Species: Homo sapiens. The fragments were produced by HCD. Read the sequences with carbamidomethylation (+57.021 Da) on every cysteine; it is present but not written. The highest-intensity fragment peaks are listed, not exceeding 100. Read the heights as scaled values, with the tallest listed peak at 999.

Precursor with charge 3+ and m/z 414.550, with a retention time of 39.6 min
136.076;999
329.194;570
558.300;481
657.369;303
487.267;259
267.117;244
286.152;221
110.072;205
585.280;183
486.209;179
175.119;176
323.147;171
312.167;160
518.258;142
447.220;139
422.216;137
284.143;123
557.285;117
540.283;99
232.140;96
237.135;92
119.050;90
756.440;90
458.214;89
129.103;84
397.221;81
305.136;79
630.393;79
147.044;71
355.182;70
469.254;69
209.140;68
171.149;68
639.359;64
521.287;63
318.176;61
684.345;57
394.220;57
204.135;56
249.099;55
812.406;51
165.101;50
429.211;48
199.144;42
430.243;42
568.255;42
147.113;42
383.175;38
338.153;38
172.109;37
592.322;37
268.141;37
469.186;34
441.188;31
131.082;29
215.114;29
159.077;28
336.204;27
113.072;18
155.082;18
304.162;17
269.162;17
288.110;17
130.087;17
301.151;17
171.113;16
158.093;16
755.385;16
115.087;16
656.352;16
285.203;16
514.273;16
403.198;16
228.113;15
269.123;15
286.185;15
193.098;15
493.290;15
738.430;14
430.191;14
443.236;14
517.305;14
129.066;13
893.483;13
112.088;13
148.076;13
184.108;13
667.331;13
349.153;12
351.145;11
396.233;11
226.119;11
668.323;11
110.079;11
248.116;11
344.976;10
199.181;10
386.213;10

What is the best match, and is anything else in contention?
YGQHVVAGTPGR 99%

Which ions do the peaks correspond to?
110.07  imm(H)
112.09  imm(R-NH3)
129.07  internal AG
131.08  internal GT-CO
136.08  imm(Y)
155.08  internal PG
158.09  y1-NH3
159.08  internal GT
165.10  y3++
171.11  internal VA
171.15  internal VV-CO
175.12  y1
193.10  a2
199.14  internal VV
209.14  internal HV-CO
215.11  y2-NH3
232.14  y2
237.14  internal HV
312.17  y3-NH3
323.15  internal GQH
329.19  y3
336.20  internal HVV
349.15  b3
422.22  internal GQHV
430.24  y4
458.21  a4
469.19  b4-NH3
469.25  y5-H2O
486.21  b4
487.27  y5
540.28  y6-H2O
557.29  a5
558.30  y6
568.26  b5-NH3
585.28  b5
639.36  y7-H2O
656.35  a6
657.37  y7
667.33  b6-NH3
684.35  b6
738.43  y8-H2O
755.39  b7
756.44  y8
812.41  b8

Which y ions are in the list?
y1, y2, y3, y4, y5, y6, y7 and y8.